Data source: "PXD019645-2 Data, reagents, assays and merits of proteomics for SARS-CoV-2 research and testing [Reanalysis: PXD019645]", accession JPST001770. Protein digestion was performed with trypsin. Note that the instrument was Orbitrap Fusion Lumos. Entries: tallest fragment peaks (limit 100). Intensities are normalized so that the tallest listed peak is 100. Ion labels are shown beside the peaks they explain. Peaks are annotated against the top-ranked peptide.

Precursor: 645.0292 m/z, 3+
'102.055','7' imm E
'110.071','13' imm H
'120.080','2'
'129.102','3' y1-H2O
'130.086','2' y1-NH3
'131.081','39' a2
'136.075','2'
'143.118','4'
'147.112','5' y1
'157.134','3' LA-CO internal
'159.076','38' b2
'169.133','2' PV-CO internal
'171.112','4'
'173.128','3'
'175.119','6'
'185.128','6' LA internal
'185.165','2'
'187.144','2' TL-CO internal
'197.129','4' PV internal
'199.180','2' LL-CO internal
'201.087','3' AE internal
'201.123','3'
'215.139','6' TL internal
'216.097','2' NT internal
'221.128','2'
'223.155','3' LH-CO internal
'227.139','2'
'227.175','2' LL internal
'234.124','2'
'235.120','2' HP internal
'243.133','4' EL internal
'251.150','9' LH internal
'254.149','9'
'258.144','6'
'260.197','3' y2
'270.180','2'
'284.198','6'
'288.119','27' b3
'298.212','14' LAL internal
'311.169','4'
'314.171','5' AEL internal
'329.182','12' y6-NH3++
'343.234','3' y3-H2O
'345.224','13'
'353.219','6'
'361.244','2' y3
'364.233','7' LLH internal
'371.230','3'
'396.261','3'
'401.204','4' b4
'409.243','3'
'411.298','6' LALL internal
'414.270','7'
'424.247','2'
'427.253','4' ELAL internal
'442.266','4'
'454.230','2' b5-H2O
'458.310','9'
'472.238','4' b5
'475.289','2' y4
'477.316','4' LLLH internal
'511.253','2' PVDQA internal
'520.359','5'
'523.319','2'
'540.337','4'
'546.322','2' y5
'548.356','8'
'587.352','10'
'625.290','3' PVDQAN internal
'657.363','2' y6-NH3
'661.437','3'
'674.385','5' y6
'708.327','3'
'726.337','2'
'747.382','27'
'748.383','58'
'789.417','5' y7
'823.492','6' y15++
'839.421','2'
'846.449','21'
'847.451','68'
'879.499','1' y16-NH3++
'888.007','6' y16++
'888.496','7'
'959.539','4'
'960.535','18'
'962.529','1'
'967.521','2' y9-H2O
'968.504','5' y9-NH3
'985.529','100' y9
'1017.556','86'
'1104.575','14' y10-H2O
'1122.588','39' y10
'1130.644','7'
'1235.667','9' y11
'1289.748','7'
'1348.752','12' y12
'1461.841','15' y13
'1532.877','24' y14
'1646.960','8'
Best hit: SAELALLLHPVDQANTLK
Certainty: 0.99
Modifications: none | Chemical formula: C86H145N23O27 | Calculated monoisotopic mass: 1932.0680 Da | Share of listed intensity explained: 52% | Backbone bonds with an ion: 15 of 17 | Neutral mass: 1932.066 Da
Looks chimeric with: ASLGLVC(+57.02)EIGLR/2 at m/z 644.36, with y1 175.119, y3 345.224, b5 442.266, y4 458.310, y5 587.352, y6 747.382, y7 846.449, y8 959.539